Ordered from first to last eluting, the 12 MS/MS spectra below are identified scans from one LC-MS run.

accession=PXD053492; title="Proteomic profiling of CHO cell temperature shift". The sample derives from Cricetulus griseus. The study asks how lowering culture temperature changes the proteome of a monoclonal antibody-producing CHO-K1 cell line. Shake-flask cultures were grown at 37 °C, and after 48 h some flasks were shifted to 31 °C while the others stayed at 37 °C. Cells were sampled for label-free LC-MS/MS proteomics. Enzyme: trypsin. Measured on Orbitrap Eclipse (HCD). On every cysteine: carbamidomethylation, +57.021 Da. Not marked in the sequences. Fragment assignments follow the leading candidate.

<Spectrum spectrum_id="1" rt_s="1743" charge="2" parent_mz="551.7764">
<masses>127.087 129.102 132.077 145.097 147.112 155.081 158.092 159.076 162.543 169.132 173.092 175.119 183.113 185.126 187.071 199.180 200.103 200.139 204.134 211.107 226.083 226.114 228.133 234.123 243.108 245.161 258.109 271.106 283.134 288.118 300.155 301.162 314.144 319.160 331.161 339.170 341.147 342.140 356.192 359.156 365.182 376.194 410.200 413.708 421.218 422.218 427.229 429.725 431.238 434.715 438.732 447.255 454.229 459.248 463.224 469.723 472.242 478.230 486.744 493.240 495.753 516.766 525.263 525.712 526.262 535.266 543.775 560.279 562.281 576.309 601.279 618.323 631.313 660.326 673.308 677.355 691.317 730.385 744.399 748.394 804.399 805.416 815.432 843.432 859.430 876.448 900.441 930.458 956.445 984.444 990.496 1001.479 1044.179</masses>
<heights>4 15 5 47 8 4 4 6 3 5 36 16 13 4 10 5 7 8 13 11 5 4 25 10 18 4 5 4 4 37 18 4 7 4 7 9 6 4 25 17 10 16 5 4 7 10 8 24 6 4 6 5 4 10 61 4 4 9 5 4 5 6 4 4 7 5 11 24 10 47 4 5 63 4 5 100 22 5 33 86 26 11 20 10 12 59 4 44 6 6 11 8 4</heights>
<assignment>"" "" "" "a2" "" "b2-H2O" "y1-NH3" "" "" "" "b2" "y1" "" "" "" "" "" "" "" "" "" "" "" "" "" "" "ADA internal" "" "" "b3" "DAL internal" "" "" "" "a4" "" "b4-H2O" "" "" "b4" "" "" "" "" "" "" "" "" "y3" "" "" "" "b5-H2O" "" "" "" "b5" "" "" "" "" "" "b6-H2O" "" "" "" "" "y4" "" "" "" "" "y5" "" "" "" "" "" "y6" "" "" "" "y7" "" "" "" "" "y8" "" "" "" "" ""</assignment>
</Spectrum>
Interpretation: TADALAEQQR
Reliability: 99%
Mods: none
Precursor error: -2.9 ppm
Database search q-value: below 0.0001
Measured neutral mass: 1101.538 Da

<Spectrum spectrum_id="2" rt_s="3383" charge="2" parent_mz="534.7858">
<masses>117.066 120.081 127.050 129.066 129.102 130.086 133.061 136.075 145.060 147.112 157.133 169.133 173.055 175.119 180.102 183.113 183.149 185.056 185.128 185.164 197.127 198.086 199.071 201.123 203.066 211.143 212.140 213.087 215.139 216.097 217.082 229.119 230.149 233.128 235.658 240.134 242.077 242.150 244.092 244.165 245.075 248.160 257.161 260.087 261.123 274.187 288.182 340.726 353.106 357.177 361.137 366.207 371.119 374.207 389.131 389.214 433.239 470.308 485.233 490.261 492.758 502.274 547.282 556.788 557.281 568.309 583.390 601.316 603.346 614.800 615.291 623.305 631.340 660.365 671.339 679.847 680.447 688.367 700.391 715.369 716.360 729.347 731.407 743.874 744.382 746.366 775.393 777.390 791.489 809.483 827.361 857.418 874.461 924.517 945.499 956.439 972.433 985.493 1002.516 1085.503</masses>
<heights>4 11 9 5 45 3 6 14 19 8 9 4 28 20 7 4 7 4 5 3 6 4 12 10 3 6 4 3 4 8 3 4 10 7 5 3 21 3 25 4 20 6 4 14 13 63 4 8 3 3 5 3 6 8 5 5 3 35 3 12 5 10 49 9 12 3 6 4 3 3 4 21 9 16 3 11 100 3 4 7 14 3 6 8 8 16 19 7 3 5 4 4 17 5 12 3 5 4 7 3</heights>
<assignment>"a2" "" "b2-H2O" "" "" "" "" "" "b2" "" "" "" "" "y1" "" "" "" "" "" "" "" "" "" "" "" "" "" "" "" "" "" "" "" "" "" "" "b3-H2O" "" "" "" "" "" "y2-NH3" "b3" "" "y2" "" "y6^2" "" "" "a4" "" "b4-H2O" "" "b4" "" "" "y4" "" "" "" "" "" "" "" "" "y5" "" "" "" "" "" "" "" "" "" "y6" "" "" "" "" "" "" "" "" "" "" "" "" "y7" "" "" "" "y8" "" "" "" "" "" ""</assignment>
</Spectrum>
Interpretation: GSDEPLPVVR
Reliability: 99%
Mods: none
Precursor error: -3.8 ppm
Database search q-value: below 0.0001
Measured neutral mass: 1067.557 Da
Probably co-isolated: TKPYIQVDIGGGQTK/3 at m/z 535.62, with 147.112: y1, 230.149: b2, 248.160: y2, 433.239: y4, 490.261: y5, 547.282: y6, 603.346: b5, 660.365: y7, 731.407: b6, 775.393: y8, 874.461: y9, 945.499: b8, 1002.516: y10

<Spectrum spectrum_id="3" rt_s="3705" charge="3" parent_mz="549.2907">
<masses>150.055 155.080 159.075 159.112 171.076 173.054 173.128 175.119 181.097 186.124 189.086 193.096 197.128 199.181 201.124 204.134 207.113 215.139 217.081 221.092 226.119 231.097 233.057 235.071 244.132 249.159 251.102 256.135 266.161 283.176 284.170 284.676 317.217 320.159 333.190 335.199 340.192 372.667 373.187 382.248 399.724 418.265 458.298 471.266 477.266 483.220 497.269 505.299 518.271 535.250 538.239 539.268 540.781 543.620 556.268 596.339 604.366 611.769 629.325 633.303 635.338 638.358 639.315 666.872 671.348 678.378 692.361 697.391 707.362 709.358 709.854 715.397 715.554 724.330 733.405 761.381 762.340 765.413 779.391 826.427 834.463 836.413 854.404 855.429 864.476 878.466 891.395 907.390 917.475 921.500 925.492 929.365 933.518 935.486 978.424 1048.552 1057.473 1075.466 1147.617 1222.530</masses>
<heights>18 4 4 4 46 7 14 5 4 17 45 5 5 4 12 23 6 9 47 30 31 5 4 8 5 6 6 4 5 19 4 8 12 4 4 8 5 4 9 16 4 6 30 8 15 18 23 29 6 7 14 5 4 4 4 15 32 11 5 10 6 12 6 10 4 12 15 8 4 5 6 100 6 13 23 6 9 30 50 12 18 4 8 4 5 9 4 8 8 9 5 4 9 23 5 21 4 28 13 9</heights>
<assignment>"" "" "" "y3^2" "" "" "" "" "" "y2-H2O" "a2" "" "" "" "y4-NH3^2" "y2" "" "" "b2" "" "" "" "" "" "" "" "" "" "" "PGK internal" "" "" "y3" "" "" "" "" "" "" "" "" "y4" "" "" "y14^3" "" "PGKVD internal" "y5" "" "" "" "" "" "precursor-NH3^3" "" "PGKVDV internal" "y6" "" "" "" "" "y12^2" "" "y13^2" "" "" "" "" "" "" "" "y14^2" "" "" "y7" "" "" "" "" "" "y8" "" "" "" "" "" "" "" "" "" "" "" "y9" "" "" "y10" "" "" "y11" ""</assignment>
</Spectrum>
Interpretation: TDPGKVDVTEVSTLGK
Reliability: 99%
Mods: none
Precursor error: -4.1 ppm
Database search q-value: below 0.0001
Measured neutral mass: 1644.850 Da
Probably co-isolated: LSPQFPSEEDSFHK/3 at m/z 549.92, with 284.170: y2, 518.271: y4, 762.340: y6, 1075.466: y9, 1222.530: y10

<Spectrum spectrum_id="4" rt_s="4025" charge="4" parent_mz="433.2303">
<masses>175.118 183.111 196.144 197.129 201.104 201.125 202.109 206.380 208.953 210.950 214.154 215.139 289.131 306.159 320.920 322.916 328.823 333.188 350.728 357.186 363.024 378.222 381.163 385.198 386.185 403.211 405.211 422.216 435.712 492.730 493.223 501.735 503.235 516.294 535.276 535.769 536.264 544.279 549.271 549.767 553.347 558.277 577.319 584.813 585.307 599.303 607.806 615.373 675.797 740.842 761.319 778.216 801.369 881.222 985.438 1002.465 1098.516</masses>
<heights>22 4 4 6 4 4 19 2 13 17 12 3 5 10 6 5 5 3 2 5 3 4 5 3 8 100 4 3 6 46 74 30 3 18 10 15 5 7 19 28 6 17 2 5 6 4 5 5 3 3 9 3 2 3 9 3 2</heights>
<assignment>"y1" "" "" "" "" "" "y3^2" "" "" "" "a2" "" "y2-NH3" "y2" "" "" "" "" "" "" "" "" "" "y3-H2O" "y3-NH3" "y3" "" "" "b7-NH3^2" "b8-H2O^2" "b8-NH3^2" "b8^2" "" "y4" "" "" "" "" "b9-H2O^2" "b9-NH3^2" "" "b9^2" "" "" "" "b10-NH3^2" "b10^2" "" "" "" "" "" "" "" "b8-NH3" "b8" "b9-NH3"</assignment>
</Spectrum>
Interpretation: QILEHEHDLVLPMR
Reliability: 90%
Mods: none
Precursor error: -3.5 ppm
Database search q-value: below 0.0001
Measured neutral mass: 1728.892 Da

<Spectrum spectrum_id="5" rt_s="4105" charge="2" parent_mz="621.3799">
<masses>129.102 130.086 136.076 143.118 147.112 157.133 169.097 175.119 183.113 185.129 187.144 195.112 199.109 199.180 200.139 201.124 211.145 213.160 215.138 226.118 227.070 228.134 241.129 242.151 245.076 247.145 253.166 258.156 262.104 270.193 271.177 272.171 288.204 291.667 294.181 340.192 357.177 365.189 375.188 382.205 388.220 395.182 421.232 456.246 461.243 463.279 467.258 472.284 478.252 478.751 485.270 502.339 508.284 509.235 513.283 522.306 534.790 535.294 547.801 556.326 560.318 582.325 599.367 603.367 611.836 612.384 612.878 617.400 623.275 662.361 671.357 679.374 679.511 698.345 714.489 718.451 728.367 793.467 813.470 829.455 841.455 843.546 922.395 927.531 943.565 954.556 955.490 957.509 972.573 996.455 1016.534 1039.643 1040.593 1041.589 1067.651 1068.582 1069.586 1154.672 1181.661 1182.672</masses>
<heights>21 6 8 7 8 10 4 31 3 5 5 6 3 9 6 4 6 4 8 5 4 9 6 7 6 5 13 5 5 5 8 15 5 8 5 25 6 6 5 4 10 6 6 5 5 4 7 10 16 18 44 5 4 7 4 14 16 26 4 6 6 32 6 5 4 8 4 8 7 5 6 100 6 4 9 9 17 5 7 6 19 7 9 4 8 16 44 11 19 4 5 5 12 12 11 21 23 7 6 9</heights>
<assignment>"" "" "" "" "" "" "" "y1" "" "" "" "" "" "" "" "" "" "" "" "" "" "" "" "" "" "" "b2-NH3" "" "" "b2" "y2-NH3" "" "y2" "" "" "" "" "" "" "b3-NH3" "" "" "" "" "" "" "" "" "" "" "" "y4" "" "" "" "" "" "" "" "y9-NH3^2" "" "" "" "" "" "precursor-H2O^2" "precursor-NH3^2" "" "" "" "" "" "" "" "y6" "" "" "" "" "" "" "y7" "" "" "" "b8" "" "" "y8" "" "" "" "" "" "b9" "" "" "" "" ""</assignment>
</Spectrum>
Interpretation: LREEVITLIR
Reliability: 90%
Mods: none
Precursor error: -4.1 ppm
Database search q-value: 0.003
Measured neutral mass: 1240.745 Da
Probably co-isolated: LEHENPSDPQTPLIFK/3 at m/z 622.32, with 147.112: y1, 294.181: y2, 509.235: b4, 617.400: y5, 718.451: y6, 922.395: b8, 943.565: y8

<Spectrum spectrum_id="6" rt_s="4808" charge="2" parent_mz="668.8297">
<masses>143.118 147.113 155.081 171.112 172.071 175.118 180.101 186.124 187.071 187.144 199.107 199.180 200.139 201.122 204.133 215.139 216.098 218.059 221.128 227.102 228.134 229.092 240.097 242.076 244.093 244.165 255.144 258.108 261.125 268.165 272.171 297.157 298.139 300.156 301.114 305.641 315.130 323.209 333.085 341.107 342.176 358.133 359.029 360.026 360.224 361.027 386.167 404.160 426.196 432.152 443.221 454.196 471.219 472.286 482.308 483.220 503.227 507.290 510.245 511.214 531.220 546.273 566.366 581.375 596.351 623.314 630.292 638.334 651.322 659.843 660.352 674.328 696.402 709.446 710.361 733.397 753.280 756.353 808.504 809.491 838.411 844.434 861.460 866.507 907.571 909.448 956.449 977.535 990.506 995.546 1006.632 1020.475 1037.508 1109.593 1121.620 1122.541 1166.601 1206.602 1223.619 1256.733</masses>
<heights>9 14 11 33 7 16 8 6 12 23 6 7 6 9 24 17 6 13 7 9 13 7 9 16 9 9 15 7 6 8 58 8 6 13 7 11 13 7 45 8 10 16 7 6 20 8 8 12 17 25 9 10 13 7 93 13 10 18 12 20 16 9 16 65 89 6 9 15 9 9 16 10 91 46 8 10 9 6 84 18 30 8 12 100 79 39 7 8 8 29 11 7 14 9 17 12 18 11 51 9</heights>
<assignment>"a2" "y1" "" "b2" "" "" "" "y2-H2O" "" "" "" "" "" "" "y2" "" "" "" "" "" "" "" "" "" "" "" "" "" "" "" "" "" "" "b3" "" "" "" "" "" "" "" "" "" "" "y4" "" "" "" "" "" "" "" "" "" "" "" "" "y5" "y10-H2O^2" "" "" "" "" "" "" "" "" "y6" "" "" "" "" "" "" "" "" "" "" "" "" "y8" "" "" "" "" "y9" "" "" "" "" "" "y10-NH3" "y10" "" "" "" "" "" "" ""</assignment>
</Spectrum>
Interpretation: IGEQAEAMFGVGK
Reliability: 90%
Mods: none
Precursor error: -3.3 ppm
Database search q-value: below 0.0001
Measured neutral mass: 1335.645 Da
Probably co-isolated: IGGNEGIDVPIPR/2 at m/z 668.87, with 175.118: y1, 228.134: b3, 272.171: y2, 342.176: b4, 471.219: b5, 482.308: y4, 581.375: y5, 696.402: y6, 756.353: b8, 809.491: y7, 866.507: y8, 995.546: y9, 1109.593: y10

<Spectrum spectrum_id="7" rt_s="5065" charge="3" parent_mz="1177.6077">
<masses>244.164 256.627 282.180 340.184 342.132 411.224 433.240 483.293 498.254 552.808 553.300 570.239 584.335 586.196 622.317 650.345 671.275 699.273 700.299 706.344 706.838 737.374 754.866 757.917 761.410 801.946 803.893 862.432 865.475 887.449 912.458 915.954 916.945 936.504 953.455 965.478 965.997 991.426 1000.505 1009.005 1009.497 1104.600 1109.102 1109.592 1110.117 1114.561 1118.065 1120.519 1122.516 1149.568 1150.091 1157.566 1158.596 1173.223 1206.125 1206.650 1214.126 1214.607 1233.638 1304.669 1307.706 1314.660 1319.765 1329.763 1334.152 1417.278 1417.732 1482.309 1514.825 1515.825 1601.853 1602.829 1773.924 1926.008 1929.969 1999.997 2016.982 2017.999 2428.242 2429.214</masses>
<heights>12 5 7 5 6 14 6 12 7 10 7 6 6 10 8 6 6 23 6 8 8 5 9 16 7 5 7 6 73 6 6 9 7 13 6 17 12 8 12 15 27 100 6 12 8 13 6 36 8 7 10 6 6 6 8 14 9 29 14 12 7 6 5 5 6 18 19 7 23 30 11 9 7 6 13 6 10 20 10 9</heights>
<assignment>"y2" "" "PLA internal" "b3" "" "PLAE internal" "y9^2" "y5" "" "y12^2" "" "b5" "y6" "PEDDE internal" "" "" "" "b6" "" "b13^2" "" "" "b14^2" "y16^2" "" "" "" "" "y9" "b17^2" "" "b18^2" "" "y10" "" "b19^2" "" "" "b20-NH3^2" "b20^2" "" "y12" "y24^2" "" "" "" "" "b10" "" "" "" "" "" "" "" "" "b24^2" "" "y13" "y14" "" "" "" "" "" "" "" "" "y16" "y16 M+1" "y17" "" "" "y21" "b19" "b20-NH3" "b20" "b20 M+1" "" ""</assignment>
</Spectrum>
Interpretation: LPEDDEPPARPPPPPPAGVSPLAEPAAPPSTPAAPK
Reliability: 99%
Mods: none
Precursor error: -2.3 ppm
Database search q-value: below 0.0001
Protein's organism: Cricetulus griseus
Measured neutral mass: 3529.801 Da

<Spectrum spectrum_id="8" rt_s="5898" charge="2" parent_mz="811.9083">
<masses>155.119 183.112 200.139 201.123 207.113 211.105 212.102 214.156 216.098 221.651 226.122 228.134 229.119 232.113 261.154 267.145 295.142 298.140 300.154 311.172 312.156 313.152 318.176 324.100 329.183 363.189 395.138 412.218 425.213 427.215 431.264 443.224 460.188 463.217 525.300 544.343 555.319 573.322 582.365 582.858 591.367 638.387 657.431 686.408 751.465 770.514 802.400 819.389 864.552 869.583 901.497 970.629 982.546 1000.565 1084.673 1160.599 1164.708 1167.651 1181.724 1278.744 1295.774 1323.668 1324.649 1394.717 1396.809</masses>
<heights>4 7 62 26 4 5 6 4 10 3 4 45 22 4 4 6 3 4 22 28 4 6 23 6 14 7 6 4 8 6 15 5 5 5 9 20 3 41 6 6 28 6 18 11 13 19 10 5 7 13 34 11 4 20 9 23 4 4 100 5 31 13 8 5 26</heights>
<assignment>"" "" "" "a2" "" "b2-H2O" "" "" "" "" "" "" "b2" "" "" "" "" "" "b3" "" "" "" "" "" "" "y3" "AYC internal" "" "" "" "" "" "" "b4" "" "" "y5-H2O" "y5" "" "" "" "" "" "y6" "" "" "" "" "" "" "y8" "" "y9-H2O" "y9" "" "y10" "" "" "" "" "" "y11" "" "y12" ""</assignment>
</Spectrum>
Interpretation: DLAYCVSQLPLTDK
Reliability: 99%
Mods: only the fixed ones
Precursor error: -0.1 ppm
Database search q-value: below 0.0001
Protein's organism: Cricetulus griseus
Measured neutral mass: 1621.802 Da
Probably co-isolated: NLTNPNTVIILIGNK/2 at m/z 812.47, with 228.134: b2, 261.154: y2, 318.176: y3, 329.183: b3, 431.264: y4, 443.224: b4, 544.343: y5, 657.431: y6, 770.514: y7, 869.583: y8, 970.629: y9, 1084.673: y10, 1181.724: y11, 1295.774: y12, 1396.809: y13

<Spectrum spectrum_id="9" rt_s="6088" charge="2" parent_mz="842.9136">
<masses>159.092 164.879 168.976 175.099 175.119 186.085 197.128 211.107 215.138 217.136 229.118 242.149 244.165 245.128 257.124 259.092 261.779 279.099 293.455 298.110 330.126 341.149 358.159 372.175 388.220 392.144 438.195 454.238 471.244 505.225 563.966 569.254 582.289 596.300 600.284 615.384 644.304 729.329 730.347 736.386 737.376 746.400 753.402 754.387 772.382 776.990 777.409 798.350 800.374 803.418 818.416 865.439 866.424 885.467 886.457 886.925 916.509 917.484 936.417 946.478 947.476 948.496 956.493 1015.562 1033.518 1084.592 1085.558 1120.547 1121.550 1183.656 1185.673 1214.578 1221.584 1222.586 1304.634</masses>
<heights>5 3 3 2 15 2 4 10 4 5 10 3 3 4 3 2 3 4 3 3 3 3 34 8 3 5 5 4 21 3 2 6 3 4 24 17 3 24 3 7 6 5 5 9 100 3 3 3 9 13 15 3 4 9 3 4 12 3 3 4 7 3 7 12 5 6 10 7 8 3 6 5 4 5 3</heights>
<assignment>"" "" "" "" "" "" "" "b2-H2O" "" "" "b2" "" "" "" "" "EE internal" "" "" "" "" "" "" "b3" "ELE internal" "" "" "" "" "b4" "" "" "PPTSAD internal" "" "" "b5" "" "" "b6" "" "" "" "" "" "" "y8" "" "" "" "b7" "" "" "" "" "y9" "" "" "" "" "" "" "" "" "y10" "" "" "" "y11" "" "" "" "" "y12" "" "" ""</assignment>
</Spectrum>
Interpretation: [Acetyl]-SVELEEALPPTSADGK
Reliability: 90%
Mods: acetylation on the N-terminus
Precursor error: -4.5 ppm
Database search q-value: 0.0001
Protein's organism: Cricetulus griseus
Measured neutral mass: 1683.813 Da

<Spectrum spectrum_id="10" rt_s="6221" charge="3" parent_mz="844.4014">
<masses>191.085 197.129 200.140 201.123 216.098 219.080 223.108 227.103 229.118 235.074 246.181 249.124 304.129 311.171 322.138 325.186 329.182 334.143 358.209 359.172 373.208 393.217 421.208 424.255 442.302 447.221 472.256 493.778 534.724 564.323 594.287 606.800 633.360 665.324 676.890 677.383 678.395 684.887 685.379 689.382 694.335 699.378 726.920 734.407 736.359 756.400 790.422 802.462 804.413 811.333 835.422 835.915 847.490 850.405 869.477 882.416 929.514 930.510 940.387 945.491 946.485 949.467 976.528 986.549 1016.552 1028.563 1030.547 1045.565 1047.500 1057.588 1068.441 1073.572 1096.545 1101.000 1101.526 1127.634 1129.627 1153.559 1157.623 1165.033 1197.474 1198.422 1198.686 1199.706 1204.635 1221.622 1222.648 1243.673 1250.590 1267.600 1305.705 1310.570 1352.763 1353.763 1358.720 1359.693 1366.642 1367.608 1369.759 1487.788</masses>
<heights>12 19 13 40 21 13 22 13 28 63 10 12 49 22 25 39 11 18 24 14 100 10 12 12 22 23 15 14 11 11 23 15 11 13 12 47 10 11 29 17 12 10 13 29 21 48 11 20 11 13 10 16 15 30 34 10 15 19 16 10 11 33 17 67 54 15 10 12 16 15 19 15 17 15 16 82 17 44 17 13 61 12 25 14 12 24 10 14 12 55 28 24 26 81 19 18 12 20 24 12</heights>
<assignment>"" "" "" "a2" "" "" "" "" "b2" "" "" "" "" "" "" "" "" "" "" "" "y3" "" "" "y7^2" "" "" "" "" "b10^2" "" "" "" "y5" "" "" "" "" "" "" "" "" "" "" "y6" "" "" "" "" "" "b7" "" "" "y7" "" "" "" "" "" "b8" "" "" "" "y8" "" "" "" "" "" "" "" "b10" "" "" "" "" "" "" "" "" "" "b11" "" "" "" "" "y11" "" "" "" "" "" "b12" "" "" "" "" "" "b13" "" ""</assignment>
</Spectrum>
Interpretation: DLCDGHLEGAEIGSTEITFIPEK
Reliability: 99%
Mods: only the fixed ones
Precursor error: -2.9 ppm
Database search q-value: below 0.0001
Measured neutral mass: 2530.182 Da
Probably co-isolated: SM[Oxidation]VPVQVQLDMPVVK/2 at m/z 843.45, with 235.074: b2, 246.181: y2, 334.143: b3, 442.302: y4, 929.514: y8, 1352.763: y12

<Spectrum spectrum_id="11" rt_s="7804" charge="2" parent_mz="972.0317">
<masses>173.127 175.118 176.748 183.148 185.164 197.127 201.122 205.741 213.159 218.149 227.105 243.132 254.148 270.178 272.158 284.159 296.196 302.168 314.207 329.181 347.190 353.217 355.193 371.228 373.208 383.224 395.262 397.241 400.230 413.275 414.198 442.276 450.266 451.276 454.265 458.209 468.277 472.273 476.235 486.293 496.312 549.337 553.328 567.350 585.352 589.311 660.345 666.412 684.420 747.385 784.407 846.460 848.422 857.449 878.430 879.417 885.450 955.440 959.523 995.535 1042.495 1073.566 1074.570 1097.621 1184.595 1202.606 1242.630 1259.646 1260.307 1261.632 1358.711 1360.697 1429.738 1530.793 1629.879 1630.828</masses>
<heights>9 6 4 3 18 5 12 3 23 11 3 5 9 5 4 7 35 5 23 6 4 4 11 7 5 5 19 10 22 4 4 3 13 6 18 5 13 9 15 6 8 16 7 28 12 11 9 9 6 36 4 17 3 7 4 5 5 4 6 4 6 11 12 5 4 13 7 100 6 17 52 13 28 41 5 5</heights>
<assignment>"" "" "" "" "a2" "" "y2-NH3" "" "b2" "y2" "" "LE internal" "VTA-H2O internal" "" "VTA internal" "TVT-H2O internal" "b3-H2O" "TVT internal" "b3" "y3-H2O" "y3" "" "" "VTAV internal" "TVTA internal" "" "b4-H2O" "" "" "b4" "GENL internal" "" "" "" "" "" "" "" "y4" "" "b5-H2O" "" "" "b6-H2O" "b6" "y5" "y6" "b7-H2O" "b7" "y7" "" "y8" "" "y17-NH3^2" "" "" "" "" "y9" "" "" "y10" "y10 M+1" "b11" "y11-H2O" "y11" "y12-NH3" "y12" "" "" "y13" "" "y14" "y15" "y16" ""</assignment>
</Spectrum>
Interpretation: VLTVTAVGENLVSALEEAK
Reliability: 99%
Mods: none
Precursor error: -6.9 ppm
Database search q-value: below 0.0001
Measured neutral mass: 1942.049 Da

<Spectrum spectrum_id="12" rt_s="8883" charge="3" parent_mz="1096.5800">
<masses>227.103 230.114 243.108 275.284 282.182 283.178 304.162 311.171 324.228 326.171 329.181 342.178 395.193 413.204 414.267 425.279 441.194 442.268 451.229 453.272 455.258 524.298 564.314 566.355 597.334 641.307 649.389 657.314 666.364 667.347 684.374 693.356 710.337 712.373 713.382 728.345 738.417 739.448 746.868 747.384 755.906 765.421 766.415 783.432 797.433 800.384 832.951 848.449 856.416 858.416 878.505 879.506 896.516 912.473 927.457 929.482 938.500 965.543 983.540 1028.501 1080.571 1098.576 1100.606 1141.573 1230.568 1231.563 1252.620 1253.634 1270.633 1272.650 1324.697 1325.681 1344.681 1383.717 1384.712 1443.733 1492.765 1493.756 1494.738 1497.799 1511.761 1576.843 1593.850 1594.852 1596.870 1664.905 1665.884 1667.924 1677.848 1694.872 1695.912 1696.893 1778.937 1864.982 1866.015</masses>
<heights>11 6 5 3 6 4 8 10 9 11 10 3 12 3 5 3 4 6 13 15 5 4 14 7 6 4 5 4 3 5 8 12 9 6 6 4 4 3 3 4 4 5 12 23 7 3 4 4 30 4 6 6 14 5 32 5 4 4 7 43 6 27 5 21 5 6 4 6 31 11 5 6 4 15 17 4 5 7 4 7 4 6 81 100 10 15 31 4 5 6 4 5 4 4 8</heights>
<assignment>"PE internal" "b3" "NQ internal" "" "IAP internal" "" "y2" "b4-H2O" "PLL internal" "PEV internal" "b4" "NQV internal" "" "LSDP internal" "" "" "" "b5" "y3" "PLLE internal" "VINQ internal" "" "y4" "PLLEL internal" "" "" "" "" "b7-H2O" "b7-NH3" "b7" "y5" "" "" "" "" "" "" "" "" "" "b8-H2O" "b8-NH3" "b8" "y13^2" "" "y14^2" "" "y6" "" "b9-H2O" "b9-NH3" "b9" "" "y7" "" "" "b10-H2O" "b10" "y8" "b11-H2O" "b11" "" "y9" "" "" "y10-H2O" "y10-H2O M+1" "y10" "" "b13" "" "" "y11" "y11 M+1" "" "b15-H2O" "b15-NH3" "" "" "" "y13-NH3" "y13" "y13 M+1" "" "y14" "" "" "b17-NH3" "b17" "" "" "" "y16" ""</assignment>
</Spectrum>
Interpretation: AASVINQVLSDPEVSIAPLLELTAYEIFER
Reliability: 99%
Mods: none
Precursor error: -4.7 ppm
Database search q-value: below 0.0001
Measured neutral mass: 3286.718 Da